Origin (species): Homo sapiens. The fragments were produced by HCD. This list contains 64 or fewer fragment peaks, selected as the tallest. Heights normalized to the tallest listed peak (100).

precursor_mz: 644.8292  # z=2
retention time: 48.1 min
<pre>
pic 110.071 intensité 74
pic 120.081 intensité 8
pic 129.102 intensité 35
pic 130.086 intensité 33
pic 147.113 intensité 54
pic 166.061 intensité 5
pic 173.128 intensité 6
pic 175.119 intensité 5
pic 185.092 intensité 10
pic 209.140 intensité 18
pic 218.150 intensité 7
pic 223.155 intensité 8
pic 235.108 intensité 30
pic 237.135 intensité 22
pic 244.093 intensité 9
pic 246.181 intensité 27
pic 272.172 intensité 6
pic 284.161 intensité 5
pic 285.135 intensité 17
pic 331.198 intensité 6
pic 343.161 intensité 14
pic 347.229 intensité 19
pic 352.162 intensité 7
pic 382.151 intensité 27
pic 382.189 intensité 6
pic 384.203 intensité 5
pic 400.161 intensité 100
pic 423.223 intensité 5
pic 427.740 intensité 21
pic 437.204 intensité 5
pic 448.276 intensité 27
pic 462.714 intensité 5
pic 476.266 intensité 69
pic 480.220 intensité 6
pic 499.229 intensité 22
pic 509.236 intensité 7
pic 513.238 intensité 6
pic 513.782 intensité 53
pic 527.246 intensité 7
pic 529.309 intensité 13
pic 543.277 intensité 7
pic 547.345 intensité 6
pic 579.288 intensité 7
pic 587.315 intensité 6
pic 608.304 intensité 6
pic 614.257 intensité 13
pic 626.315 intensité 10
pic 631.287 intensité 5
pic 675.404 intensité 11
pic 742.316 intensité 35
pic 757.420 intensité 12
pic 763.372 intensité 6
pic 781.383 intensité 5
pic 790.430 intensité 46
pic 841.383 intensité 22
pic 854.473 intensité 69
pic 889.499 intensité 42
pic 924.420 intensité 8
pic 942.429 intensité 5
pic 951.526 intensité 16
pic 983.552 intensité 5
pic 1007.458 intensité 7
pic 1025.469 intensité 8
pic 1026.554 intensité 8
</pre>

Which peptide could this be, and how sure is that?
DFHVDQVTTVK
How sure: secure

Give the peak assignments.
147.113 → y1 +K
246.181 → y2 +V
347.229 → y3 +T
448.276 → y4 +T
547.345 → y5 +V
675.404 → y6 +Q
790.430 → y7 +D
889.499 → y8 +V
1026.554 → y9 +H
513.782 → y9^2
587.315 → y10^2 +F
400.161 → b3 +DFH
499.229 → b4 +V
614.257 → b5 +D
742.316 → b6 +Q
841.383 → b7 +V
942.429 → b8 +T
129.102 → y1-H2O
130.086 → y1-NH3
382.151 → b3-H2O
924.420 → b8-H2O
462.714 → b8-H2O^2
1025.469 → b9-H2O
513.238 → b9-H2O^2
235.108 → a2
209.140 → internal HV-CO
237.135 → internal HV
244.093 → internal DQ
285.135 → internal FH
343.161 → internal VDQ
352.162 → internal HVD
384.203 → internal FHV
480.220 → internal HVDQ
110.071 → imm(H)
120.081 → imm(F)

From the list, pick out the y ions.
y1, y2, y3, y4, y5, y6, y7, y8, y9 and y10.

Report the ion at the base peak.
The signal at m/z 400.161 is annotated b3: the first 3 residues (DFH), charge 1+.

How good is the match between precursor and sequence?
The m/z calculates to 644.8302, so the error is -1.6 ppm.